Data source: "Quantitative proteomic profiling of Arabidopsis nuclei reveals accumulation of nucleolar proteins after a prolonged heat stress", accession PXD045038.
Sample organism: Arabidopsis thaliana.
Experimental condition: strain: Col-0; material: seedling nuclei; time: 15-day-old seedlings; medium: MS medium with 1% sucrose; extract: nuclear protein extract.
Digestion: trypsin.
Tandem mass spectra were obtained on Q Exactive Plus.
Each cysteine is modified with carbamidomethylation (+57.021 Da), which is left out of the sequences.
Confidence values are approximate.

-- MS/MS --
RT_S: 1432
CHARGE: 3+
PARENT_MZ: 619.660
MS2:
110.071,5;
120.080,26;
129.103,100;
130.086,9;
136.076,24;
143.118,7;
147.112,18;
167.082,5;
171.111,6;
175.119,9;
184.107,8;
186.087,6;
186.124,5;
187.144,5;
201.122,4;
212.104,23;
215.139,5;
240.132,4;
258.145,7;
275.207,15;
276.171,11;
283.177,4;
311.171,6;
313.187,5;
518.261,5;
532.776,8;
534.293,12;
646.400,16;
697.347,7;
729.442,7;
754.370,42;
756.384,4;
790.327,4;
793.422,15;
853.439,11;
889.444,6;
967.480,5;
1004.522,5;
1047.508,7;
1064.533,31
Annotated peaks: 147.112 [y1 +K]; 275.207 [y2 +K]; 534.293 [y5 +GSD]; 697.347 [y6 +Y]; 754.370 [y7 +G]; 853.439 [y8 +V]; 967.480 [y9 +N]; 1064.533 [y10 +P]; 532.776 [y10^2]; 276.171 [b2 +FK]; 646.400 [b6]; 793.422 [b7 +M(+15.99)]; 1004.522 [b9 +PN]; 129.103 [y1-H2O]; 130.086 [y1-NH3]; 1047.508 [y10-NH3]; 184.107 [int. PN-CO]; 186.124 [int. KG]; 187.144 [int. TL-CO]; 201.122 [int. VT]; 212.104 [int. PN]; 215.139 [int. TL]; 240.132 [int. GVT-H2O]; 258.145 [int. GVT]; 311.171 [int. PNV]; 120.080 [immonium F]; 136.076 [immonium Y]
Peptide candidates:
1. FKGVTLM(+15.99)PNVGYGSDKK: 99%
Modifications: oxidation on M7
Monoisotopic mass: 1855.9502 Da
Explained intensity: 85%
Measured neutral mass: 1855.958 Da